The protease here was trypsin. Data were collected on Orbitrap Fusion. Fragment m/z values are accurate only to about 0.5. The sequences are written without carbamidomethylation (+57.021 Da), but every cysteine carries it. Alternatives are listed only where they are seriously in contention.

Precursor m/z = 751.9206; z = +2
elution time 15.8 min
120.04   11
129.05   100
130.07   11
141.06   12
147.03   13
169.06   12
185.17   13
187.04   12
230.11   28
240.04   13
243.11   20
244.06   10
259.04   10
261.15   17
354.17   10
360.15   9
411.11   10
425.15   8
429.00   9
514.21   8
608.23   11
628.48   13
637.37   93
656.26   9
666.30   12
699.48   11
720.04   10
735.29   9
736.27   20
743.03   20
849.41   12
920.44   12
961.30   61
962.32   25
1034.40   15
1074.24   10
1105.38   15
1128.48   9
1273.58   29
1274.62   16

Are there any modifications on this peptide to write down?
No modifications to list.

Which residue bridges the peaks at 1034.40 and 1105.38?
The difference is 70.98, which corresponds to alanine (A), residue mass 71.04.

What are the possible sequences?
TKPAANAIQFTVNK (secure, 99%)

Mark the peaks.
147.03 [y1], 261.15 [y2], 360.15 [y3], 608.23 [y5], 736.27 [y6], 849.41 [y7], 425.15 [y7²⁺], 920.44 [y8], 1034.40 [y9], 1105.38 [y10], 1273.58 [y12], 637.37 [y12²⁺], 230.11 [b2], 129.05 [y1-H2O], 243.11 [y2-H2O], 743.03 [p-H2O²⁺], 120.04 [immonium F], 1274.62 [y12 13C]

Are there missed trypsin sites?
No site was missed.

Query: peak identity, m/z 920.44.
m/z: 920.44 | Ion: y8 | Description: the last 8 residues (AIQFTVNK), charge 1+

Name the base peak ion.
The signal at m/z 129.05 corresponds to y1-H2O, namely the last residue (K), charge 1+ after loss of water.